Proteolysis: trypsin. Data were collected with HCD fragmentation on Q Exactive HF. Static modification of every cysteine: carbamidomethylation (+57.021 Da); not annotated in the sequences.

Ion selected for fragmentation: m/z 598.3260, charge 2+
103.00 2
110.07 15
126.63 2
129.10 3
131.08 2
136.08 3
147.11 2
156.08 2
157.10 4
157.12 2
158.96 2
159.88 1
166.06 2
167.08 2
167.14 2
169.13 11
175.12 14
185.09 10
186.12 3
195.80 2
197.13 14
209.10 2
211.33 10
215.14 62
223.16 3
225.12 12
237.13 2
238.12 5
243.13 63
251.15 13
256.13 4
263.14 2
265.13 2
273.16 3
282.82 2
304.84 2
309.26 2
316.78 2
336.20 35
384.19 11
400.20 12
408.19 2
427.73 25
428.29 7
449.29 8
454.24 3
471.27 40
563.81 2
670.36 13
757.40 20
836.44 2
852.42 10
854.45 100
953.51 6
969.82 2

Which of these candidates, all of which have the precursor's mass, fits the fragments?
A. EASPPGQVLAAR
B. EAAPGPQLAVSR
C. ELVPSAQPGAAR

ELVPSAQPGAAR, labeled C.

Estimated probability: 99%
Ions assigned: 854.45 y9, 243.13 b2, 215.14 a2, 471.27 y5, 427.73 y9++, 757.40 y8, 175.12 y1, 197.13 int(VP), 670.36 y7, 225.12 b2-H2O, 384.19 int(PSAQ), 169.13 int(VP-CO), 185.09 int(PS), 953.51 y10, 238.12 int(PSA-H2O), 256.13 int(PSA), 157.10 int(PS-CO), 454.24 y5-NH3, 167.08 int(PS-H2O), 836.44 y9-H2O